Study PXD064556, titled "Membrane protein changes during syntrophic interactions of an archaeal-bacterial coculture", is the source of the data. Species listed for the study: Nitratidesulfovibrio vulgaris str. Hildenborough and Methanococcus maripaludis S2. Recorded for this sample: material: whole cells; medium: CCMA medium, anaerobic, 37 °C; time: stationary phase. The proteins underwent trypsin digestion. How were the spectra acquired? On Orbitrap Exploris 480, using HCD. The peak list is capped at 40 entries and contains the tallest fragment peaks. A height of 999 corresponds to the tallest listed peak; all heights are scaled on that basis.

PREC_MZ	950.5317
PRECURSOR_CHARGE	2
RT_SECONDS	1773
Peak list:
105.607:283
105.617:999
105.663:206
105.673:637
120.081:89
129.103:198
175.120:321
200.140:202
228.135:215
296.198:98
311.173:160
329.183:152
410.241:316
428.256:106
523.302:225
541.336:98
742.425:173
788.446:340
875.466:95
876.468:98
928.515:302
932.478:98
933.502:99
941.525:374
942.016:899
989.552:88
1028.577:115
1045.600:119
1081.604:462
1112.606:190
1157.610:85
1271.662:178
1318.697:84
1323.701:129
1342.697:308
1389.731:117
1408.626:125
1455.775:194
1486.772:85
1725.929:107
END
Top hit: NITVIANETRPFLQGAR
Estimated confidence: 90%
Other possibilities: none in contention
Formula: C83H138N26O25
Error: +8.5 ppm
Explained intensity: 52%
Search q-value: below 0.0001
Protein: Methylthioribose-1-phosphate isomerase (mtnA, Q72FX9)
Position in protein: 184-200
Protein's organism: Nitratidesulfovibrio vulgaris
Annotation:
| m/z | ion |
|---|---|
| 120.081 | imm F |
| 175.120 | y1 |
| 200.140 | a2 |
| 228.135 | b2 |
| 311.173 | b3-H2O |
| 329.183 | b3 |
| 410.241 | b4-H2O |
| 428.256 | b4 |
| 523.302 | y9 2+ |
| 541.336 | b5 |
| 788.446 | y7 |
| 941.525 | precursor-H2O 2+ |
| 942.016 | precursor-NH3 2+ |
| 1028.577 | y9-NH3 |
| 1045.600 | y9 |
| 1112.606 | b10 |
| 1157.610 | y10-NH3 |
| 1271.662 | y11-NH3 |
| 1342.697 | y12-NH3 |
| 1455.775 | y13-NH3 |
| 1725.929 | b16 |